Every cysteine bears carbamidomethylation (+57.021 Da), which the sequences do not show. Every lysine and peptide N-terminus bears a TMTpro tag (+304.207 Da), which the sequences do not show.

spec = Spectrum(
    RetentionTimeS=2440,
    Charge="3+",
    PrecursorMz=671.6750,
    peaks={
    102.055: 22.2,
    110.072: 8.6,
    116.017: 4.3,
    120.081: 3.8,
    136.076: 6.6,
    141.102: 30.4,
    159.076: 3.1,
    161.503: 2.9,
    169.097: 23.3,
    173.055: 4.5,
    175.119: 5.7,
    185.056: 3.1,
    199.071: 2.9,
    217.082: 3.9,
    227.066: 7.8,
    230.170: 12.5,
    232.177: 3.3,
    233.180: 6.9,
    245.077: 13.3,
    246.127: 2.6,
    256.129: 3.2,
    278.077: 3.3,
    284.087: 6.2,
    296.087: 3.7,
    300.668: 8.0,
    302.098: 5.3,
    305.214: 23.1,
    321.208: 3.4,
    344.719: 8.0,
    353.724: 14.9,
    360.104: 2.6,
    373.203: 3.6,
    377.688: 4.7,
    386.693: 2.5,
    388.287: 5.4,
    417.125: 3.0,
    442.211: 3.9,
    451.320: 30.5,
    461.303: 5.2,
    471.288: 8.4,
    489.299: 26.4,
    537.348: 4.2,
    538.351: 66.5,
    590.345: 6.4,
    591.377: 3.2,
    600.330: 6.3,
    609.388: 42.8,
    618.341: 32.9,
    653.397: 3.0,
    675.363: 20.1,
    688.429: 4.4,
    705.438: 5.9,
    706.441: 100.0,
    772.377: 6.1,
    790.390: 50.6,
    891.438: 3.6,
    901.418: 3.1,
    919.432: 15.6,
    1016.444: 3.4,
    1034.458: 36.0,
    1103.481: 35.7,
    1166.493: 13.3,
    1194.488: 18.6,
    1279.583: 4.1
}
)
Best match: PSEGDEDCLPASK 99%
PTMs: only the fixed ones | Theoretical neutral mass: 2012.0018 Da | Mass error: +0.7 ppm | Share of listed intensity explained: 82% | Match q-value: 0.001 | From protein: Ribonuclease P protein subunit p30 (RPP30, P78346) | Location: 250-262 | Species: Homo sapiens | Neutral mass: 2012.003 Da
Fragment ions: 451.320 -> y1+, 538.351 -> y2+, 609.388 -> y3+, 706.441 -> y4+, 353.724 -> y4++, 489.299 -> b2+, 618.341 -> b3+, 675.363 -> b4+, 790.390 -> b5+, 919.432 -> b6+, 1034.458 -> b7+, 1194.488 -> b8+, 591.377 -> y3-H2O+, 688.429 -> y4-H2O+, 344.719 -> y4-H2O++, 471.288 -> b2-H2O+, 600.330 -> b3-H2O+, 772.377 -> b5-H2O+, 901.418 -> b6-H2O+, 1016.444 -> b7-H2O+, 461.303 -> a2+, 590.345 -> a3+, 891.438 -> a6+, 1166.493 -> a8+, 141.102 -> internal PA-CO, 159.076 -> internal AS, 169.097 -> internal PA, 173.055 -> internal GD, 199.071 -> internal SE-H2O, 217.082 -> internal SE, 227.066 -> internal DE-H2O, 245.077 -> internal DE, 256.129 -> internal PAS, 284.087 -> internal EGD-H2O, 302.098 -> internal EGD, 360.104 -> internal DED, 417.125 -> internal GDED, 442.211 -> internal CLPA, 102.055 -> imm E, 305.214 -> intact tag

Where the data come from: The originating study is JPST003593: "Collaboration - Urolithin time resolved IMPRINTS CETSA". Material from Homo sapiens was analysed. Conditions of this sample: strain: HEK293; material: cells; fraction: 2. The digest was prepared with trypsin. The spectra come from Q Exactive, and fragmentation was by HCD.